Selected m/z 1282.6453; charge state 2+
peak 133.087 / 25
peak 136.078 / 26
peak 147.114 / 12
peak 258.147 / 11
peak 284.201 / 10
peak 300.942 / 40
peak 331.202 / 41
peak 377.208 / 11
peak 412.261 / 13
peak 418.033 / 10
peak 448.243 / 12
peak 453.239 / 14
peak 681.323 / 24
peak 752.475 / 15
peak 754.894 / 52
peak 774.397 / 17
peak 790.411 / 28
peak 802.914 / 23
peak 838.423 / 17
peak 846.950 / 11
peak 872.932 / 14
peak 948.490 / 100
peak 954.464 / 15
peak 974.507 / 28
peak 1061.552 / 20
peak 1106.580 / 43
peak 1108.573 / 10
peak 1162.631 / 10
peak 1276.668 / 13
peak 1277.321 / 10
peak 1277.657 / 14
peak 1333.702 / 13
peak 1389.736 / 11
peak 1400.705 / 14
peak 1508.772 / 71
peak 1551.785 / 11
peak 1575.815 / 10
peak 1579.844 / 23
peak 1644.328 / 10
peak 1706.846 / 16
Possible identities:
1) NSMQLNGIMDALNTLPAVYDVER (prob. 90%)
Modified residues: none | Elemental formula: C109H178N30O37S2 | Monoisotopic mass: 2563.2411 Da | Backbone bonds with an ion: 8 of 22 | Order taken from the database: N1-I8, D10-A11, P16-V18, Y19-R23
Matched peaks: imm(Y) = 136.078 | y5 = 681.323 | y8 = 948.490 | y9 = 1061.552 | y10 = 1162.631 | y11 = 1276.668 | y12 = 1389.736 | y14 = 1575.815 | y15 = 1706.846

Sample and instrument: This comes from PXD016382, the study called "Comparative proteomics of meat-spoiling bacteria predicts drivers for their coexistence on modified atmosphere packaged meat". Recorded for this sample: material: bacterial cells; medium: meat simulation medium; time: exponential growth phase. Peptides were generated by digestion with trypsin. Fragmentation: HCD; instrument: Q Exactive HF-X.